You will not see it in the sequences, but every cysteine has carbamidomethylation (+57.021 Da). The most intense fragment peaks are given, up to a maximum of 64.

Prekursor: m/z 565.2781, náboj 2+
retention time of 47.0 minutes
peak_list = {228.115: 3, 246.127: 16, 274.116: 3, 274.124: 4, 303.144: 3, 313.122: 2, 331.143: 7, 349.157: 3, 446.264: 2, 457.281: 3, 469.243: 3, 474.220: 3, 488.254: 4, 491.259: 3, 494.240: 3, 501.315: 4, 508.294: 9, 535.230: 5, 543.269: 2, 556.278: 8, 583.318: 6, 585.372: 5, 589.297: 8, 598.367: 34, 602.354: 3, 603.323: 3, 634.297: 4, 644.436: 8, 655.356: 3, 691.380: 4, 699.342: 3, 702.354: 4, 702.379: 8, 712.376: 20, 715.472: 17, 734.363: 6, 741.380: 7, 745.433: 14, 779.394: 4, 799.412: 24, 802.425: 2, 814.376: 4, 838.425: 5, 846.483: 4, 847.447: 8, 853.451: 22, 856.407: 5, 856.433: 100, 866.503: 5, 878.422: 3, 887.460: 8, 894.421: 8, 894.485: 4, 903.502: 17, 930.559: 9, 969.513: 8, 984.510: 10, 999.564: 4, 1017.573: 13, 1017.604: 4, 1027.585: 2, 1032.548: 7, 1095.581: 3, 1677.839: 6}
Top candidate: CLGSGFYGLR
Posterior probability: 0.99
PTMs: only the fixed ones | Share of listed intensity explained: 39% | Measured neutral mass: 1128.542 Da | Residues whose order the peaks leave open: Y7-R10
Peak assignments:
mz,ion
508.294,y(4)
655.356,y(5)
712.376,y(6)
799.412,y(7)
856.433,y(8)
969.513,y(9)
274.124,b(2)
331.143,b(3)
491.259,y(4)-NH3
838.425,y(8)-H2O
246.127,a(2)
303.144,a(3)
556.278,parent-H2O++

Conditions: The sample is from Adineta vaga. The sample: material: whole animal soluble protein extract. Cleavage enzyme: trypsin. Spectra were acquired on timsTOF Pro.